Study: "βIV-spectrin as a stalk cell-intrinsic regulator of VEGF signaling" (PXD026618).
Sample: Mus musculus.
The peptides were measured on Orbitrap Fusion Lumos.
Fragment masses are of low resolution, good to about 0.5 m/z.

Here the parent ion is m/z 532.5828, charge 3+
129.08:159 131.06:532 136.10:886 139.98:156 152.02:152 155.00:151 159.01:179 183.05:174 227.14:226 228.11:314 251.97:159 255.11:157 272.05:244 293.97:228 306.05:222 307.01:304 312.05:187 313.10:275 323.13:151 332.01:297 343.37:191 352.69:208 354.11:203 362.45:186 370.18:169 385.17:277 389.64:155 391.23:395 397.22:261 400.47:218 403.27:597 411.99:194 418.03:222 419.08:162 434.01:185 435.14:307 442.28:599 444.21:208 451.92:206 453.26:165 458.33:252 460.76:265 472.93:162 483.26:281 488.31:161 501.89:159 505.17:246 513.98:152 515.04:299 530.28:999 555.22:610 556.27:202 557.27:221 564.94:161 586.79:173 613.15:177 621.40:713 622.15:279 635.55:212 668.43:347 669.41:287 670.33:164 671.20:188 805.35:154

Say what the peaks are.
131.06  a2
159.01  b2
228.11  b3-H3PO4
255.11  y2-NH3
272.05  y2
385.17  y3
403.27  y7++
442.28  y4
530.28  y10-H3PO4++
555.22  y5
556.27  y5 isotope
557.27  b11-H3PO4++
668.43  y6
805.35  y7

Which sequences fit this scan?
SAS[Phospho]LGS[Phospho]QHLLGLPR, 95%; S[Phospho]ASLGS[Phospho]QHLLGLPR, 5%

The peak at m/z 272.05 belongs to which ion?
The peak at m/z 272.05 is assigned to y2, which represents the last 2 residues (PR), charge 1+.